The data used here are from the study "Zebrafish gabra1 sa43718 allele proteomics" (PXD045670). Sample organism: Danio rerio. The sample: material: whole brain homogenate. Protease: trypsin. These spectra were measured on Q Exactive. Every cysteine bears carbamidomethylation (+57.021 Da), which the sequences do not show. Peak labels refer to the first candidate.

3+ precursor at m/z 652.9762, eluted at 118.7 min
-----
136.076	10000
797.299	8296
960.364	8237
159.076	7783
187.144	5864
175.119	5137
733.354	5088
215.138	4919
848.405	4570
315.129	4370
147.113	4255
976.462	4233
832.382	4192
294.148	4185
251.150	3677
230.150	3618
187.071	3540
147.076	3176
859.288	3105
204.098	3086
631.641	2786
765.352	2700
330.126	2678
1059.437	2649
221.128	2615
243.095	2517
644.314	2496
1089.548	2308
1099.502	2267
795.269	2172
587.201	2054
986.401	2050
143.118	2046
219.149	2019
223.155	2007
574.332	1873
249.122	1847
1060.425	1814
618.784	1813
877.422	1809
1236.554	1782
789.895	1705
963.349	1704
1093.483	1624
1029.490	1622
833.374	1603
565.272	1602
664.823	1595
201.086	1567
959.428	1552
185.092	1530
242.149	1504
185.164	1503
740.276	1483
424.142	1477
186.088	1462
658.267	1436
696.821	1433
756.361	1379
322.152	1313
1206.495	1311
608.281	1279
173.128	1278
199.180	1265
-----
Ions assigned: y1 147.113 | a2 159.076 | b2 187.071 | y2-CH4SO 230.150 | y2 294.148 | b3 315.129 | b5 565.272 | parent-CH4SO+++ 631.641 | y12-CH4SO++ 664.823 | y12++ 696.821 | y13-CH4SO++ 733.354 | y13++ 765.352 | b15++ 832.382
Plausible peptides:
#1 DAQLHLDDAVRGQEDM[Oxidation]K (0.90)
Theoretical neutral mass: 1955.9007 Da
Matched intensity: 26%
Cleavages seen: 6 of 16
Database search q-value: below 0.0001
Order not fixed by the main ion series: D1-A2, L6-D15